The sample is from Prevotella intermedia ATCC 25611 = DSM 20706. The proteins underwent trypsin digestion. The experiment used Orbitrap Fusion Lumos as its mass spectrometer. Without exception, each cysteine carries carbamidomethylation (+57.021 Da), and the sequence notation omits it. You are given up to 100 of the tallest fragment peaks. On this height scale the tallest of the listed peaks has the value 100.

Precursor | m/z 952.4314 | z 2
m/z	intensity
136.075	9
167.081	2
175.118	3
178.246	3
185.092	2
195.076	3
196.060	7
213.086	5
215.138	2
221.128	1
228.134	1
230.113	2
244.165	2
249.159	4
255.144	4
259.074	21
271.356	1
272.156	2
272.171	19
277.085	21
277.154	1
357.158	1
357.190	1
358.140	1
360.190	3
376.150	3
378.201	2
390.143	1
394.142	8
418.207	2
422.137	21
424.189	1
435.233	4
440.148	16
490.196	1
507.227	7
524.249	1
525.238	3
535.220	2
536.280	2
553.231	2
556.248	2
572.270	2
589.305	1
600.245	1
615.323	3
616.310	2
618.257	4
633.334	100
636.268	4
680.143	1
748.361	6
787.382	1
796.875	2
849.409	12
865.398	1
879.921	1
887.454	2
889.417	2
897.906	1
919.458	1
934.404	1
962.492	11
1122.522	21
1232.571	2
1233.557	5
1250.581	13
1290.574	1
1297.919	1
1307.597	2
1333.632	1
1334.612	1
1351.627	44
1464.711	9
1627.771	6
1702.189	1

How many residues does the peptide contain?
15 residues in total.

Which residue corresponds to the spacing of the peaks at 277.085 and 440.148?
A difference of 163.063 is observed; it matches tyrosine (Y), residue mass 163.063.

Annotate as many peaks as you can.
{"175.118": "y_1", "272.171": "y_2", "435.233": "y_3", "536.280": "y_4", "633.334": "y_5", "748.361": "y_6", "849.409": "y_7", "962.492": "y_8", "1122.522": "y_9", "1250.581": "y_10", "1351.627": "y_11", "1464.711": "y_12", "1627.771": "y_13", "277.085": "b_2", "440.148": "b_3", "553.231": "b_4", "255.144": "y_2-17", "418.207": "y_3-17", "615.323": "y_5-18", "616.310": "y_5-17", "1232.571": "y_10-18", "1233.557": "y_10-17", "1334.612": "y_11-17", "213.086": "b_2-64", "259.074": "b_2-18", "376.150": "b_3-64", "422.137": "b_3-18", "535.220": "b_4-18", "636.268": "b_5-18", "525.238": "a_4", "215.138": "int(IT)", "230.113": "int(TQ)", "249.159": "int(YI-28)", "277.154": "int(YI)", "360.190": "int(YIT-18)", "378.201": "int(YIT)", "390.143": "int(TQC)", "424.189": "int(M(+15.99)YI)", "490.196": "int(CLTD)", "136.075": "immonium Y"}

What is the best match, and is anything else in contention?
EM(+15.99)YITQCLTDPTYPR
Estimated confidence: high, 99%

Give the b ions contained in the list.
b2, b3 and b4.